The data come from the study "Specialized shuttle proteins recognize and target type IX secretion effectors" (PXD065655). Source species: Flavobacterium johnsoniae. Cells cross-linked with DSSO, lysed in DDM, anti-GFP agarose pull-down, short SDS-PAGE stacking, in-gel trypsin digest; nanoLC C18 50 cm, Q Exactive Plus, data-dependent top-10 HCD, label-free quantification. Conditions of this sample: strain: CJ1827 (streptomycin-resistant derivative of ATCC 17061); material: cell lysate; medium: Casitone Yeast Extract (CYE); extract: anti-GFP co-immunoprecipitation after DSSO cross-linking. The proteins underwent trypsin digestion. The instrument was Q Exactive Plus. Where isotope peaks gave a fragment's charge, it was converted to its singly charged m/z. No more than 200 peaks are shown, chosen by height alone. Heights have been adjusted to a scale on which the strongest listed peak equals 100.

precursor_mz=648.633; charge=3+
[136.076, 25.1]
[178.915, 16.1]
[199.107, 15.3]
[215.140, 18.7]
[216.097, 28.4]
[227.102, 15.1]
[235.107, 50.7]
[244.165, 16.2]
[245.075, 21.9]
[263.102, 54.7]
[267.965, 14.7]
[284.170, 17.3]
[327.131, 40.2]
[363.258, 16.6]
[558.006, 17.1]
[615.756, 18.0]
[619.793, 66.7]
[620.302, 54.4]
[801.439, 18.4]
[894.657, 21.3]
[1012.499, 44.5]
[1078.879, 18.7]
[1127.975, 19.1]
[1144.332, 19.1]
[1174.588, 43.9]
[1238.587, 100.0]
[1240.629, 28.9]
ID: FDESQVPEFSM[Oxidation]SIFHK (90%)
Elemental formula: C88H126N20O28S
Calculated monoisotopic mass: 1942.8771 Da
Cleavages seen: 4 of 15
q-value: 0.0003
From protein: Dipeptidyl-peptidase-4 (SAMN05444388_101522, A0A1M5GQZ5)
Position in protein: 214-229
Observed mass: 1942.877 Da
Residues the ladder does not order: F1-D2, E3-V6, P7-E8, F9-F14, H15-K16
Fragment ions: y10 = 1238.587 | y10²⁺ = 619.793 | b2 = 263.102 | a2 = 235.107 | y8 = 1012.499 | y10-CH4SO = 1174.588 | internal-SQ = 216.097 | internal-DE = 245.075 | y2 = 284.170 | internal-PE-CO = 199.107 | internal-PE = 227.102